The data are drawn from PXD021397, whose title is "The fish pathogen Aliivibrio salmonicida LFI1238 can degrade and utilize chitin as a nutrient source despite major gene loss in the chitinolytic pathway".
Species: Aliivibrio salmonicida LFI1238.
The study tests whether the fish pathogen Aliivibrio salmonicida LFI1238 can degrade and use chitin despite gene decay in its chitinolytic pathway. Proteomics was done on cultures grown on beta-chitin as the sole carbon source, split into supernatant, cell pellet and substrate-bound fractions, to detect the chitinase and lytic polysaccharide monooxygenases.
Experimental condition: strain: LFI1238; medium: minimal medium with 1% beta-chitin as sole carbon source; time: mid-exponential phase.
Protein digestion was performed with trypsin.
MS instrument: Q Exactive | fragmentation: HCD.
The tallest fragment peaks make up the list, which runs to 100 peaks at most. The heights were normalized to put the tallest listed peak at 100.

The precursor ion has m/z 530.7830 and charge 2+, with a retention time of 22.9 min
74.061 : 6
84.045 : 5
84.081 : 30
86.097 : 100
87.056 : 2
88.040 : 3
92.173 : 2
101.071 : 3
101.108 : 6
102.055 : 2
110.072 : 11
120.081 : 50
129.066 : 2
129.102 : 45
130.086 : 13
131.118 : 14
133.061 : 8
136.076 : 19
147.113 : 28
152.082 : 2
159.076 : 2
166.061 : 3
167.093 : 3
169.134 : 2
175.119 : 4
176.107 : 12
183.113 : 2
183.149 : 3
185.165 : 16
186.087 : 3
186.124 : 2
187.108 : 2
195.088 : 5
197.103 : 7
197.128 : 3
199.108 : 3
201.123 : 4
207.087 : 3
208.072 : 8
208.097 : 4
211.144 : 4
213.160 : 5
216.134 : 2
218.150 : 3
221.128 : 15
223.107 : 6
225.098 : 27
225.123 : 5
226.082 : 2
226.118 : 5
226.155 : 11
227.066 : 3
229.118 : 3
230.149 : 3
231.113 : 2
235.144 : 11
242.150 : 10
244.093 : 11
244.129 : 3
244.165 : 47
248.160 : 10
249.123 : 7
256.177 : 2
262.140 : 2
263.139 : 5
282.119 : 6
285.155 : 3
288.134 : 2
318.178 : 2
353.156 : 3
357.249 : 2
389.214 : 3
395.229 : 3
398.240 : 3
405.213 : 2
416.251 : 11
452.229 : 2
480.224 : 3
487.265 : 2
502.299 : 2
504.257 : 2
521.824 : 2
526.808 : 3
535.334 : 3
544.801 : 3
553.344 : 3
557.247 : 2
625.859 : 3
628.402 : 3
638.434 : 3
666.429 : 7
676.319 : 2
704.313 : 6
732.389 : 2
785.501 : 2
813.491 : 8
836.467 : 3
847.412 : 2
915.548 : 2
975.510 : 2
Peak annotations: 84.08 -> immonium K-17, 86.10 -> immonium L/I, 101.07 -> GA-28 internal, 101.11 -> immonium K, 110.07 -> immonium H, 120.08 -> immonium F, 129.07 -> GA internal, 129.10 -> y1-18, 130.09 -> y1-17, 147.11 -> y1, 167.09 -> HG-28 internal, 183.15 -> IP-28 internal, 195.09 -> HG internal, 197.10 -> a2, 207.09 -> b2-18, 211.14 -> IP internal, 225.10 -> b2, 226.16 -> y2-18, 244.17 -> y2, 282.12 -> b3, 353.16 -> b4, 357.25 -> y3, 487.27 -> y9(2+), 557.25 -> b6, 676.32 -> a7, 704.31 -> b7, 836.47 -> y8
Call: SHGAFGFIPK, confident, 99%
Modifications: none | Molecular formula: C51H73N13O12 | Intensity explained: 57% | Backbone bonds with an ion: 8 of 9 | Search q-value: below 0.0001 | Protein: Transcriptional regulator, LuxR response regulator receiver (VSAL_I2824, B6EN90) | Location: 99-108 | Protein's organism: Aliivibrio salmonicida | Order not fixed by the main ion series: F5-G6
Probably co-isolated: RVPVTLFTK, 2+, precursor 530.83. Ions: 248.16 -> y2, 256.18 -> b2, 395.23 -> y3, 553.34 -> b5, 666.43 -> b6, 813.49 -> b7